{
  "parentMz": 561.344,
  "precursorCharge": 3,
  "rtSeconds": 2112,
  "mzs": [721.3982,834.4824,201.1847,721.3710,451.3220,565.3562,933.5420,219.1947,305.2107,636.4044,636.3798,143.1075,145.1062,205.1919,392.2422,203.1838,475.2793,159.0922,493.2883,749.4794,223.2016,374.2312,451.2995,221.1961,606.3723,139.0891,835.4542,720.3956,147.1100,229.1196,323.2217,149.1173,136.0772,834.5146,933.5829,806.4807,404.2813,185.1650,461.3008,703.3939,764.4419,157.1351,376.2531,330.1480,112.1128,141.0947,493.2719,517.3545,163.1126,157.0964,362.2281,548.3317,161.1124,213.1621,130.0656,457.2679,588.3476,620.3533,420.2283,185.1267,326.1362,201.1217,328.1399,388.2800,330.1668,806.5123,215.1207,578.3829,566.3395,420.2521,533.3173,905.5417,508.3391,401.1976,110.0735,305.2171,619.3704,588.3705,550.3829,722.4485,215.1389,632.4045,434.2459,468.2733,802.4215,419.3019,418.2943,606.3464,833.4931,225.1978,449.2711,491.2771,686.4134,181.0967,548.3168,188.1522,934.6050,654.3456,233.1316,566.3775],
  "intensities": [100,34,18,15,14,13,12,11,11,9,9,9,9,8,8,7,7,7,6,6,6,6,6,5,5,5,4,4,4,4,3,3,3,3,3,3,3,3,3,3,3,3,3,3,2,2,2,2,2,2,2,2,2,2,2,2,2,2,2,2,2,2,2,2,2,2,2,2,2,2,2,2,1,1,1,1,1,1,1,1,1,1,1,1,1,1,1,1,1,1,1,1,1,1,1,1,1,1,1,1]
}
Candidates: {"[iTRAQ8plex]-STLDIVLANK[iTRAQ8plex]": "99%"}
Formula: C61[13C]14H132N18[15N]2O22; Precursor neutral mass: 1681.010 Da; Stretches of unproven order: L7-A8, N9-K10
Peak identities:
- 565.3562: y2
- 749.4794: y4
- 392.2422: b1
- 493.2883: b2
- 606.3723: b3
- 721.3982: b4
- 834.4824: b5
- 933.5420: b6
- 548.3317: y2-NH3
- 619.3704: y3-NH3
- 475.2793: b2-H2O
- 703.3939: b4-H2O
- 578.3829: a3
- 185.1267: internal LA
- 215.1389: internal TL
- 305.2107: intact tag

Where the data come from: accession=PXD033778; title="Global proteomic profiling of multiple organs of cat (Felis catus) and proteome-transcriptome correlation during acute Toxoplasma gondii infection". This sample is of Felis catus origin. Sample conditions: time: 7 days post-infection. The peptides result from digestion with trypsin. Mass spectrometer used: TripleTOF 5600.